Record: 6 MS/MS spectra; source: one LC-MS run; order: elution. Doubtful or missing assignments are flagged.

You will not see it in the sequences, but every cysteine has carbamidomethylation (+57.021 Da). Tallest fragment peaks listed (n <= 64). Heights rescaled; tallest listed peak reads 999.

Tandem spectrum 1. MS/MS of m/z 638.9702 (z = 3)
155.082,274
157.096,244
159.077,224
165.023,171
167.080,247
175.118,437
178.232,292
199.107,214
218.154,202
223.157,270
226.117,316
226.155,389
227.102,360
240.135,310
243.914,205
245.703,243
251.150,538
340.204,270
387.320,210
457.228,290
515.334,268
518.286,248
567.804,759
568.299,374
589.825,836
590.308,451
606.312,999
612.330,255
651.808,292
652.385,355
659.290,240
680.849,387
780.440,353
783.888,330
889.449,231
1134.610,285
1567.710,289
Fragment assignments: y1 175.118; internal PE-CO 199.107; a2 223.157; internal PE 227.102; b2 251.150; b4-H3PO4 457.228; y4 515.334; y9(2+) 567.804; parent-H3PO4(3+) 606.312; b11-H3PO4(2+) 651.808; y5 652.385; y11(2+) 680.849; y6 780.440; y13-H3PO4(2+) 783.888; y9 1134.610
First choice: HLS(+79.97)HPEPEQQHVIQR [very high, 99%]

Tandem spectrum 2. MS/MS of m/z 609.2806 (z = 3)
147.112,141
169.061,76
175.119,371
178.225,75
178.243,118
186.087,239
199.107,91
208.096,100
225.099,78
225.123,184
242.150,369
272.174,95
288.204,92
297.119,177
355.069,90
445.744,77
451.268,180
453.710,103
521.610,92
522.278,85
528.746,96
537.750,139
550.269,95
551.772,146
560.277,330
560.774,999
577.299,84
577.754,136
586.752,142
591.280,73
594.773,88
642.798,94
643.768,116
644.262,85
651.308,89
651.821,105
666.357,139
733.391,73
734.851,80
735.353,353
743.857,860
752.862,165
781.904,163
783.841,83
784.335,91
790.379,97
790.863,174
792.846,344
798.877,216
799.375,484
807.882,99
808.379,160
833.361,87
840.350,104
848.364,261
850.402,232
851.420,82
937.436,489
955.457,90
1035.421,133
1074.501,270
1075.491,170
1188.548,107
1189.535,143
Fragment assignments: y1 175.119; internal QG 186.087; internal HS 225.099; b2-NH3 225.123; b2 242.150; y2 288.204; y3 451.268; y9-H3PO4(2+) 537.750; y9(2+) 586.752; y10-H3PO4(2+) 594.773; y10(2+) 643.768; y11-H3PO4(2+) 651.308; y5 666.357; y13-H3PO4(2+) 743.857; y13-H2O(2+) 783.841; y13-NH3(2+) 784.335; y13(2+) 792.846; y14-H3PO4(2+) 807.882; y14-H3PO4(2+) iso1 808.379; y6 833.361; y14-NH3(2+) 848.364; y7-H3PO4 850.402; y8-H3PO4 937.436; y8 1035.421; y9-H3PO4 1074.501; y10-H3PO4 1188.548
First choice: IQGQLNHSDS(+79.97)SQYIR [high, 95%]

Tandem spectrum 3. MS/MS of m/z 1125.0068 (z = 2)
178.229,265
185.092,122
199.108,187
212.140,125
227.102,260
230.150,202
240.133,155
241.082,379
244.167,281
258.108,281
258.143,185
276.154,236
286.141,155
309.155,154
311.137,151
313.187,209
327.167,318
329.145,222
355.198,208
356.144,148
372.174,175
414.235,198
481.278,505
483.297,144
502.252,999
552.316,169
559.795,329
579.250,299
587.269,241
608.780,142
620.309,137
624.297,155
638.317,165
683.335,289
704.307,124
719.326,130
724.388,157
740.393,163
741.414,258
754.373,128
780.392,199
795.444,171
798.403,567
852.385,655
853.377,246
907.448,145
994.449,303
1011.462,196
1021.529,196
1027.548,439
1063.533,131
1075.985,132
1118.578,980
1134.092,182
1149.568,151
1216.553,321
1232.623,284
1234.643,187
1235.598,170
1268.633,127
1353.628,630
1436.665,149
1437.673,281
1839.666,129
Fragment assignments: internal PAA 240.133; b2-H2O 241.082; y2-H2O 258.143; y2 276.154; internal PEE 356.144; b3 372.174; y4 502.252; b5 587.269; y6 704.307; b7-H3PO4 798.403; b10-H3PO4 1063.533; y13 1353.628; y14-H3PO4 1436.665
First choice: (+42.01)-SELNTKT(+79.97)PPAANQASDPEEK [high, 90%]

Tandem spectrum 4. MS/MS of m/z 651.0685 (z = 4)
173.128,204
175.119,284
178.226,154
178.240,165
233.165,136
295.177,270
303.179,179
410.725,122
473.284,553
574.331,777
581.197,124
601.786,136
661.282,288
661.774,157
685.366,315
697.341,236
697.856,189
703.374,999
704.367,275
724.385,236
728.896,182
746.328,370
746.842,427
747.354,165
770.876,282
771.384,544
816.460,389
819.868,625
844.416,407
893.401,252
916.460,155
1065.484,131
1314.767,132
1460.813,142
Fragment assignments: y1 175.119; b3-H3PO4 295.177; y2 303.179; y4 473.284; y5 574.331; b12(2+) 661.282; y6-H2O 685.366; b14-H3PO4(2+) 697.341; y6 703.374; b14(2+) 746.328; b15-H3PO4(2+) 770.876; y7 816.460; b15(2+) 819.868; b16-H3PO4(2+) 844.416; b16(2+) 893.401
First choice: S(+79.97)PKPGPAPHDQELGFFLETGLQR [high, 90%]

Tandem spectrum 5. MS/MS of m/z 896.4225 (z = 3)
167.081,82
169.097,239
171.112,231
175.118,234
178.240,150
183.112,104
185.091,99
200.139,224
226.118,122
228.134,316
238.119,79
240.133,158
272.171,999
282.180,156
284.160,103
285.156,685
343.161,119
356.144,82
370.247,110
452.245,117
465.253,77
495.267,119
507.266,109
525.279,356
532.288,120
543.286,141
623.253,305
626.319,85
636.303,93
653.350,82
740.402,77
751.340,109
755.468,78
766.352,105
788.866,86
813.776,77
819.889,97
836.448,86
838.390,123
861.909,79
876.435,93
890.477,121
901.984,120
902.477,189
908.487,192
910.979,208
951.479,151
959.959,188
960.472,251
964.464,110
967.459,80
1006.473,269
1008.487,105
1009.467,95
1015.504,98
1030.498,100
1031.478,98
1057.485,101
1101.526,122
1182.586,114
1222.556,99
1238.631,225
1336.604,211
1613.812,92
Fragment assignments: b2 171.112; y1 175.118; internal LGG 228.134; y2 272.171; internal PAL 282.180; b3 285.156; internal NLD 343.161; y5-H3PO4 525.279; y5 623.253; y7-H3PO4 740.402; y6 751.340; y7 838.390; y9-H3PO4 908.487; y19-H3PO4(2+) 959.959; y9 1006.473; y11-H3PO4 1222.556; y13-H3PO4 1336.604
First choice: GLNLDGTPALSTLGGFS(+79.97)PASKPSS(+79.97)PR [moderate, 80%]; GLNLDGTPALSTLGGFS(+79.97)PASKPS(+79.97)SPR [very low, 10%]

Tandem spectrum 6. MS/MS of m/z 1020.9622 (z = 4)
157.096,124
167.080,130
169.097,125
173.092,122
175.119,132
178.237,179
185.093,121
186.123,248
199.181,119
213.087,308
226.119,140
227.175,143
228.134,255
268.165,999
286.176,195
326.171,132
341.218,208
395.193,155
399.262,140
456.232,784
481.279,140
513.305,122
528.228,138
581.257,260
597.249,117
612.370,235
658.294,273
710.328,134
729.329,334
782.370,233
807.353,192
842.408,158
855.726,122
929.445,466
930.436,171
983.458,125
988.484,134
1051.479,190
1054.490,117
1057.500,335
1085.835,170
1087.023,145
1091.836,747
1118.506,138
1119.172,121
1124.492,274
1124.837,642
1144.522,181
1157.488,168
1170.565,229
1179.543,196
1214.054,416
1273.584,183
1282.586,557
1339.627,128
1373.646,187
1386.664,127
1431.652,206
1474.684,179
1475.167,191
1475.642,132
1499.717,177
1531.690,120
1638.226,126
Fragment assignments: b2 173.092; y1 175.119; internal PD-CO 185.093; internal LL-CO 199.181; internal PD 213.087; internal LL 227.175; internal LN 228.134; b3-H2O 268.165; b3 286.176; internal PDL 326.171; internal LLN 341.218; b4 399.262; y4 456.232; b5 513.305; b6 612.370; y6 658.294; y7 729.329; y8 842.408; y9 929.445; y19(2+) 1051.479; y10 1057.500; y20(2+) 1087.023; y11 1170.565; y22(2+) 1179.543; y23-H3PO4(2+) 1214.054; y12-NH3 1282.586; y13 1386.664; y26(2+) 1431.652; y14 1499.717
First choice: ATLLNVPDLS(+79.97)DSIHS(+79.97)ANASERDDISEIQSLASDHSGR [low, 60%]; ATLLNVPDLSDS(+79.97)IHS(+79.97)ANASERDDISEIQSLASDHSGR [very low, 30%]

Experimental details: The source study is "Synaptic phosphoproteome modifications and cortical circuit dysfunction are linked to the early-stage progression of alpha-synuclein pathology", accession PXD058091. The sample originates from Mus musculus. Conditions of this sample: strain: C57; material: sensorimotor cortex homogenate; treatment: alpha-synuclein preformed fibrils; time: 3 months post-injection; extract: phosphopeptide enrichment (PolyMAC). The enzyme used for digestion was trypsin. Setup: Orbitrap Fusion Lumos, HCD.